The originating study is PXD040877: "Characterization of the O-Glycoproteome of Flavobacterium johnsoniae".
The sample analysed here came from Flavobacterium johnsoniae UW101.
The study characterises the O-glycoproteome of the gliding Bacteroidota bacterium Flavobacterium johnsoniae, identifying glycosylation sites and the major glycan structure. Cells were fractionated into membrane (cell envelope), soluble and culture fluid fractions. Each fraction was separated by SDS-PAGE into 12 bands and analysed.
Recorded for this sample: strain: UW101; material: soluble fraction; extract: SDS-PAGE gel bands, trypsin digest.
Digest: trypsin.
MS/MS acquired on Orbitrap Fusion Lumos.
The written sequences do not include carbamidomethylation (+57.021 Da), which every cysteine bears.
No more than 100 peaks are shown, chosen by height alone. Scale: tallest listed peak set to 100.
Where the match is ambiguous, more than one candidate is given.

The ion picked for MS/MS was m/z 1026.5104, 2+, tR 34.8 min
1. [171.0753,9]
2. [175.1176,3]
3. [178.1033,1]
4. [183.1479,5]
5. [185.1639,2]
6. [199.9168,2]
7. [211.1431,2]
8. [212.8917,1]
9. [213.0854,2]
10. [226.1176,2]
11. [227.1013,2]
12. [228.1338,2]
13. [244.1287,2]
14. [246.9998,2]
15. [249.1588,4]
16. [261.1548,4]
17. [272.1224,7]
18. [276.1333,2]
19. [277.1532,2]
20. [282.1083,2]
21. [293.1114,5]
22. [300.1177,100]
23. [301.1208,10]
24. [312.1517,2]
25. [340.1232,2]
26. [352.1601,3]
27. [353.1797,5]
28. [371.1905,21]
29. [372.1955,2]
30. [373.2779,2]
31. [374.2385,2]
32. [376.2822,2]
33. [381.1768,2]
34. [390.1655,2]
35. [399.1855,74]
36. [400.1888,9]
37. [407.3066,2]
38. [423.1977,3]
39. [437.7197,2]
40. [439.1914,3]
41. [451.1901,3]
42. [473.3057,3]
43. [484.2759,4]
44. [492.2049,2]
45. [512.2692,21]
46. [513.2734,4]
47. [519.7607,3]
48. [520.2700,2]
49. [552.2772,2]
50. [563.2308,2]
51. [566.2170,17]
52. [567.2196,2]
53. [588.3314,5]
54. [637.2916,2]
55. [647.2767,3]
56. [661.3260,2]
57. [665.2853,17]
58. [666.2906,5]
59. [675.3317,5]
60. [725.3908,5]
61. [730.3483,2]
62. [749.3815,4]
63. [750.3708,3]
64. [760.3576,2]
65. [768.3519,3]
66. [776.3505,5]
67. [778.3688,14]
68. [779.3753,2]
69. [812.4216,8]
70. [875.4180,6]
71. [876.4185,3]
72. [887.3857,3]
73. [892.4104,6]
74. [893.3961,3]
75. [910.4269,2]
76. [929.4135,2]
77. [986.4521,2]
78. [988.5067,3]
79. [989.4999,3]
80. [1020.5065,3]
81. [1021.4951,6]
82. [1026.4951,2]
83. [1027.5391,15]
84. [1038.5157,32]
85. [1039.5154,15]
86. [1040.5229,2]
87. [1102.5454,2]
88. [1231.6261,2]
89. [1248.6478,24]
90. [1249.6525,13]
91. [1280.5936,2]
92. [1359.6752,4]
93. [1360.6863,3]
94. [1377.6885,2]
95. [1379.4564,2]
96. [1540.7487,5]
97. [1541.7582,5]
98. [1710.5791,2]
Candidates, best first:
- (+26)-SGEVIYEPIPESHDVLNK - highly likely
PTMs: an acetaldehyde adduct on the N-terminus
Calculated monoisotopic mass: 2051.0211 Da
Precursor error: -7.3 ppm
Share of listed intensity explained: 78%
From protein: Candidate bifunctional family GT51 beta-glycosyltransferase/PBP transpeptidase (Candidate murein polymerase) Glycosyltransferase family 51 (Fjoh_0889, A5FLJ8)
Residues: 599-616
Species: Flavobacterium johnsoniae
Assignments: b2 at 171.0753, internal PI-CO at 183.1479, internal PI at 211.1431, internal EP at 227.1013, internal LN at 228.1338, y2-NH3 at 244.1287, internal IY-CO at 249.1588, y2 at 261.1548, a3 at 272.1224, internal IY at 277.1532, b3-H2O at 282.1083, internal YE at 293.1114, b3 at 300.1177, b3 iso1 at 301.1208, internal SHD at 340.1232, internal HDV at 352.1601, a4 at 371.1905, a4 iso1 at 372.1955, y3 at 374.2385, b4-H2O at 381.1768, internal YEP at 390.1655, b4 at 399.1855, b4 iso1 at 400.1888, internal SHDV at 439.1914, internal PESH at 451.1901, y4 at 473.3057, a5 at 484.2759, b5 at 512.2692, b5 iso1 at 513.2734, y9++ at 519.7607, internal PESHD at 566.2170, internal PESHD iso1 at 567.2196, y5 at 588.3314, internal PIPESH at 661.3260, internal PESHDV at 665.2853, internal PESHDV iso1 at 666.2906, b6 at 675.3317, y6 at 725.3908, y7 at 812.4216, y9-H2O at 1020.5065, y9-NH3 at 1021.4951, y9 at 1038.5157, y9 iso1 at 1039.5154, y9 iso2 at 1040.5229, y11-NH3 at 1231.6261, y11 at 1248.6478, y11 iso1 at 1249.6525, y12-H2O at 1359.6752, y12-H2O iso1 at 1360.6863, y12 at 1377.6885, y13 at 1540.7487, y13 iso1 at 1541.7582